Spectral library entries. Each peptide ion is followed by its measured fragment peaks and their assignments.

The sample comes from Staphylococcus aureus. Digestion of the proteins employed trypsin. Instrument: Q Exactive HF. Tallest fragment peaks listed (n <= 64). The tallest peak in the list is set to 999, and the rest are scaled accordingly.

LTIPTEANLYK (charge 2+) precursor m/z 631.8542
91.055   106 / 101.071   253 / 102.055   212 "imm(E)" / 104.053   180 / 110.072   478 / 120.081   999
129.102   766 "y1-H2O" / 130.086   334 "y1-NH3" / 136.062   291 / 136.076   792 "imm(Y)" / 141.102   185 / 142.123   96
143.118   92 / 147.113   572 "y1" / 157.134   157 / 159.077   104 / 159.092   98 / 169.097   137
169.134   128 / 171.113   176 / 173.129   123 / 175.119   408 / 181.097   121 / 183.113   143
183.150   117 / 185.129   120 / 187.144   385 "a2" / 192.102   121 / 197.129   514 "b2-H2O" / 199.108   122
201.123   219 / 215.139   350 "b2" / 217.082   143 / 219.150   90 / 221.129   269 / 228.135   129
229.118   186 / 237.124   111 / 244.166   127 / 245.077   176 / 246.181   133 / 248.161   110
252.134   183 / 254.150   100 / 272.125   95 / 298.140   97 / 303.202   157 / 303.542   106
310.176   145 "y2" / 323.171   136 / 351.167   94 / 387.151   111 / 418.229   117 / 468.247   122 "y8^2"
477.231   104 / 496.204   106 / 513.232   123 "int PTEAN" / 537.303   103 "y4" / 598.320   111 / 626.315   168 "int PTEANL"
723.368   96 / 737.384   96 "y6" / 838.430   176 "y7" / 935.486   238 "y8"
Confidence: confident, 99%

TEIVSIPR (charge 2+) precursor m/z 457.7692
69.071   38 / 70.066   176 "imm(P)" / 72.081   149 "imm(V)" / 74.061   36 "a1" / 84.045   55 "imm(E-H2O)" / 84.081   205
86.097   999 "imm(L/I)" / 88.040   26 / 101.071   23 / 102.056   34 "imm(E)" / 104.053   22 / 110.072   129
120.081   215 / 125.108   23 / 129.103   195 / 130.086   100 / 136.076   350 / 143.118   67
147.113   133 / 158.093   24 "y1-NH3" / 159.077   26 / 169.134   36 / 171.113   51 / 173.129   37
175.119   73 "y1" / 183.113   25 / 183.149   43 / 185.092   23 / 185.165   32 / 186.124   38
187.108   37 / 197.129   30 / 201.124   35 / 203.103   78 "a2" / 203.122   23 / 204.135   59
211.144   35 / 213.822   46 / 215.139   32 / 229.119   30 / 231.098   73 "b2" / 233.166   22
235.119   39 / 239.176   23 / 240.135   41 / 249.160   22 / 250.119   35 / 255.146   50 "y2-NH3"
258.145   25 / 262.140   24 / 263.106   28 / 265.118   36 / 272.173   27 "y2" / 305.182   31
325.223   29 / 362.204   43 / 407.168   25 / 420.220   27 / 431.227   32 / 449.236   45
472.289   42 "y4" / 571.357   39 "y5" / 631.342   40 / 684.440   31 "y6"
Confidence: confident, 98%

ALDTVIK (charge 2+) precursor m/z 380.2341
55.055   16 / 69.071   12 / 70.066   61 / 72.081   267 "imm(V)" / 74.061   15 "imm(T)" / 84.045   23
84.081   117 "imm(K-NH3)" / 86.097   999 "imm(L/I)" / 87.056   15 / 88.040   16 "imm(D)" / 102.055   20 / 104.053   20
110.072   23 / 120.081   80 / 127.087   13 / 129.102   206 "y1-H2O" / 130.086   112 "y1-NH3" / 141.102   22
147.113   256 "y1" / 155.118   34 / 157.134   709 "a2" / 166.086   10 / 169.097   12 / 173.129   65 "int TV-CO"
175.119   19 / 183.113   63 "int TV-H2O" / 183.150   15 / 185.129   89 "b2" / 185.165   29 "int VI-CO" / 186.124   56
187.144   11 / 189.087   27 "int DT-CO" / 199.071   73 "int DT-H2O" / 200.139   70 / 201.123   78 "int TV" / 204.135   19
213.160   11 "int VI" / 214.145   11 / 217.082   104 "int DT" / 228.134   10 / 229.118   33 "int LD" / 233.165   15
242.186   32 "y2-H2O" / 260.197   211 "y2" / 270.145   34 / 278.153   15 / 288.155   13 / 298.140   291 "int DTV-H2O"
301.187   24 / 312.155   37 "int LDT-H2O" / 316.150   111 "int DTV" / 319.162   11 / 330.166   41 "int LDT" / 359.265   33 "y3"
383.229   15 / 401.239   13 / 411.224   20 / 412.222   11 / 422.207   25 / 429.235   21 "int LDTV"
460.313   43 "y4" / 535.291   17 / 557.329   12 "y5-H2O" / 575.340   67 "y5"
Confidence: confident, 99%